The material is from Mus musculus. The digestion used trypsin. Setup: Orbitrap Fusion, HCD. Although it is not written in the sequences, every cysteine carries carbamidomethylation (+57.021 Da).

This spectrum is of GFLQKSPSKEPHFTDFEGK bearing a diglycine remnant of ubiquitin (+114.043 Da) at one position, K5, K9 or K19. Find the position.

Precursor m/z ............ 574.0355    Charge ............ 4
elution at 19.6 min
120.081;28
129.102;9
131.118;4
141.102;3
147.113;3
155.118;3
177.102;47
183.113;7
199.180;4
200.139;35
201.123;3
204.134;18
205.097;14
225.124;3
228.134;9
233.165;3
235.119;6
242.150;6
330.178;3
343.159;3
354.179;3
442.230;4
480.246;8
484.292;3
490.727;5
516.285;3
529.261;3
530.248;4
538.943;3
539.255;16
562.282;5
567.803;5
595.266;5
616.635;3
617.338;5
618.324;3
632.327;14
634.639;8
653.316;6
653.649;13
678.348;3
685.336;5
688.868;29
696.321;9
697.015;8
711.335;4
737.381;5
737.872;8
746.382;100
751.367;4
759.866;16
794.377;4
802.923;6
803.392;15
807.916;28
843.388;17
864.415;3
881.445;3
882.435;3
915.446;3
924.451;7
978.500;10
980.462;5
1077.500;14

Localized to K5: GFLQK[GG]SPSKEPHFTDFEGK. The observation of y12++ at 711.335 and y13++ at 759.866 is consistent with K5 and inconsistent with K9. The signal assigned to y2 at 204.134, y9++ at 539.255 and y7 at 843.388 is compatible with K5 and not with K19.

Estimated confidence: almost certain, 99%
Peak labels: 120.081: Imm-F | 129.102: y1-H2O | 147.113: y1 | 177.102: a2 | 204.134: y2 | 205.097: b2 | 442.230: int. PSKE | 480.246: y4 | 484.292: int. LQK[GG] | 490.727: y8++ | 530.248: y9-H2O++ | 539.255: y9++ | 595.266: y5 | 616.635: y15+++ | 696.321: y6 | 697.015: y17+++ | 711.335: y12++ | 759.866: y13++ | 794.377: y14-H2O++ | 843.388: y7 | 915.446: y15-H2O++ | 924.451: y15++ | 1077.500: y9
Probably co-isolated: NLDIERPTYTNLNR (3+, m/z 573.63): 228.134: b2 | 343.159: b3 | 516.285: y4 | 617.338: y5 | 881.445: y7 | 978.500: y8